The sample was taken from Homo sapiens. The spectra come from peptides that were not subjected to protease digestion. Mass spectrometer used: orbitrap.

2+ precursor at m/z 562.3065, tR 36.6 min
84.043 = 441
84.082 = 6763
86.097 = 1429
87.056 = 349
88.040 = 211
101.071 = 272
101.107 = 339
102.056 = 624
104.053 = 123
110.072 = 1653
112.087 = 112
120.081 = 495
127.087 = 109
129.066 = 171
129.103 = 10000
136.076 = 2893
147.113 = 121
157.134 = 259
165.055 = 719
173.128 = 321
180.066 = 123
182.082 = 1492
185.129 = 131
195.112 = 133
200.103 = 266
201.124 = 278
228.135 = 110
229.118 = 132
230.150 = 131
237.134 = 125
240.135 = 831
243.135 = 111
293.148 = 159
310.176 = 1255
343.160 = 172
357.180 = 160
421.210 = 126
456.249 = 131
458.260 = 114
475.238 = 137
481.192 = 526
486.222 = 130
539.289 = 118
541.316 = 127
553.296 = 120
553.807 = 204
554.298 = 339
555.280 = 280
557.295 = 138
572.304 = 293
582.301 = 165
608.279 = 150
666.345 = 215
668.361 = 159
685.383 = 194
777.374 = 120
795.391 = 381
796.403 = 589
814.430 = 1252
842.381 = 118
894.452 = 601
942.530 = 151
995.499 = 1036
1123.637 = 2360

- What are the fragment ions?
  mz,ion
182.082,y1
310.176,y2
666.345,y5
795.391,y6
894.452,y7
995.499,y8
230.150,b2
458.260,b4
572.304,b5
685.383,b6
814.430,b7
942.530,b8
293.148,y2-NH3
421.210,y3-H2O
777.374,y6-H2O
554.298,b5-H2O
555.280,b5-NH3
668.361,b6-NH3
101.107,a1
553.296,precursor-H2O^2
343.160,int. VEN
357.180,int. ENL
456.249,int. VENL
486.222,int. ENLE
84.043,imm. E-H2O
84.082,imm. K-NH3
86.097,imm. L/I
87.056,imm. N
102.056,imm. E
136.076,imm. Y

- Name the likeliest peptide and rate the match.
  KTVENLEKY (0.99)

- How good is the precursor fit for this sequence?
  The calculated m/z comes out at 562.3033, for an error of +5.7 ppm.

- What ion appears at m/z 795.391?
  Peak at m/z 795.391, assigned y6: the last 6 residues (ENLEKY), charge 1+.

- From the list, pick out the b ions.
  b2, b4, b5, b6, b7 and b8.

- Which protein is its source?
  Cytosolic purine 5'-nucleotidase (NT5C2, P49902), residues 217 to 225.